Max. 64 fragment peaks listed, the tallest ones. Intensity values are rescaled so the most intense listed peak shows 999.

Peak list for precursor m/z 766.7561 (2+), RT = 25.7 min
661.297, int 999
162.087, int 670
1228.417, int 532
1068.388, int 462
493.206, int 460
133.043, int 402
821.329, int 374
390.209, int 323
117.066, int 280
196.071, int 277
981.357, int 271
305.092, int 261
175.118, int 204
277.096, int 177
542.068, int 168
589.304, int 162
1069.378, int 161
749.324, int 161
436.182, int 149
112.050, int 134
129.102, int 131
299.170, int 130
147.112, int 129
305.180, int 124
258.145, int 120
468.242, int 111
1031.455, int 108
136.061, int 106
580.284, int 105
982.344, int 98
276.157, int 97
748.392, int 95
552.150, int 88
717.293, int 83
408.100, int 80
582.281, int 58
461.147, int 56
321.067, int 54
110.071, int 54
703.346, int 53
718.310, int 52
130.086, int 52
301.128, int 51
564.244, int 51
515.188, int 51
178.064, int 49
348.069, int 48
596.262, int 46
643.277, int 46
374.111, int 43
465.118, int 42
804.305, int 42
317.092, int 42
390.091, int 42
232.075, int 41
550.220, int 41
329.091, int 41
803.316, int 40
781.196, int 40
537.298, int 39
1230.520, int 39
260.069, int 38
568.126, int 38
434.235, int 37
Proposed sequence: (cam)-SC(cam)C(cam)SC(cam)C(cam)PAGC(cam)EK (0.85); or something else (0.15)
Formula: C54H89N19O23S5
Explained intensity: 57%
Bonds covered: 10 of 11
From protein: Metallothionein-3 (Mt3, P28184)
Position in protein: 33-44
Measured neutral mass: 1531.498 Da
Fragment annotation: y1 (147.112); y2 (276.157); y3 (436.182); y4 (493.206); y5 (564.244); y6 (661.297); y7 (821.329); y8 (981.357); y9 (1068.388); y10 (1228.417); b2 (305.092); b3 (465.118); b4 (552.150); y1-H2O (129.102); y1-NH3 (130.086); y2-H2O (258.145); y7-H2O (803.316); y7-NH3 (804.305); a1 (117.066); a2 (277.096); internal C(cam)C(cam) (321.067); internal C(cam)C(cam)S-H2O (390.091); internal C(cam)C(cam)S (408.100); internal PAGC(cam)E (515.188); internal C(cam)C(cam)SC(cam) (568.126); imm C(cam) (133.043)

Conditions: The sample material stems from Mus musculus. Conditions of this sample: genotype: wild type. Proteins were subjected to digestion with trypsin. Note that the data were acquired on Q Exactive Plus with HCD fragmentation.